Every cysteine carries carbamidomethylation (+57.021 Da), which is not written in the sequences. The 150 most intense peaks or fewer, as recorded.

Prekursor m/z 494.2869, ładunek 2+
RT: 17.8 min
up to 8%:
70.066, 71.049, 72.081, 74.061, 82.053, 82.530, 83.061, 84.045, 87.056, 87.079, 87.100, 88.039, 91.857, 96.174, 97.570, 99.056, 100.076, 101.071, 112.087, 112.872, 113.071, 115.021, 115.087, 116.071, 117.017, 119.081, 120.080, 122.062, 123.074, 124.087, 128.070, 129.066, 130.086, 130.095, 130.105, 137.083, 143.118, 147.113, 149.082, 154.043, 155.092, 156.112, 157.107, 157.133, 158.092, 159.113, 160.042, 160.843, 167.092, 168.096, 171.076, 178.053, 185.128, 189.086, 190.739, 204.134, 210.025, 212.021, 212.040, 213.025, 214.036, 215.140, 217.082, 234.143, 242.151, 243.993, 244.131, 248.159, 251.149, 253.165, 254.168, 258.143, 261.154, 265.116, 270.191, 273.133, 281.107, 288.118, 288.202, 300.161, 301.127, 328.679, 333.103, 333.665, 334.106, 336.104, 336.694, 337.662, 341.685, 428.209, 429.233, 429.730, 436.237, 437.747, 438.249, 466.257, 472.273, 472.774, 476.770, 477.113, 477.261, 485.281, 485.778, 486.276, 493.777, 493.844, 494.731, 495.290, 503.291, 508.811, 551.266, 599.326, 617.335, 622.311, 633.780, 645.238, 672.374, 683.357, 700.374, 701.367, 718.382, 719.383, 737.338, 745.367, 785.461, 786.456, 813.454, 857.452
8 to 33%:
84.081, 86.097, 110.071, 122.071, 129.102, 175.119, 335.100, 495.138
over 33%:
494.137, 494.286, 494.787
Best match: LRTNNTIR [99%]
Mods: none | Error: -2.9 ppm | Share of listed intensity explained: 38% | Bonds covered: 7 of 7 | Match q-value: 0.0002 | From protein: Large ribosomal subunit protein eL39 (RPL39, P04650) | Position in protein: 29-36 | Precursor neutral mass: 986.559 Da | Stretches of unproven order: none
Ions assigned: 74.06 T immonium | 86.10 L/I immonium | 87.06 N immonium | 87.10 L/I immonium M+1 | 112.09 R-NH3 immonium | 157.11 y(1)-H2O+ | 158.09 y(1)-NH3+ | 175.12 y(1)+ | 234.14 b(4)-H2O++ | 253.17 b(2)-NH3+ | 254.17 b(2)-NH3+ M+1 | 270.19 b(2)+ | 288.20 y(2)+ | 300.16 b(5)++ | 341.69 b(6)-H2O++ | 429.23 y(7)-NH3++ | 429.73 y(7)-NH3++ M+1 | 437.75 y(7)++ | 485.28 b(4)+ | 485.78 precursor-NH3++ | 486.28 precursor-NH3++ M+1 | 494.29 precursor++ | 494.79 precursor++ M+1 | 495.29 precursor++ M+2 | 503.29 y(4)+ | 599.33 b(5)+ | 617.34 y(5)+ | 672.37 a(6)+ | 700.37 b(6)+ | 718.38 y(6)+ | 719.38 y(6)+ M+1 | 785.46 a(7)+ | 813.45 b(7)+ | 857.45 y(7)-NH3+

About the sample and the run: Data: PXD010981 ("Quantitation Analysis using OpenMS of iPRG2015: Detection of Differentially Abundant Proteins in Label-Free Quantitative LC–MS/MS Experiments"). Sample origin: Saccharomyces cerevisiae. Benchmark study testing how statistical analysis affects the detection of differentially abundant proteins in label-free LC-MS/MS. Four samples with a constant yeast tryptic digest background were spiked with six proteins at different known amounts, and each sample was analysed in three acquisitions. This project holds the OpenMS analysis exported to mzTab. Protein cleavage by trypsin. The spectra come from Q Exactive, and fragmentation was by HCD.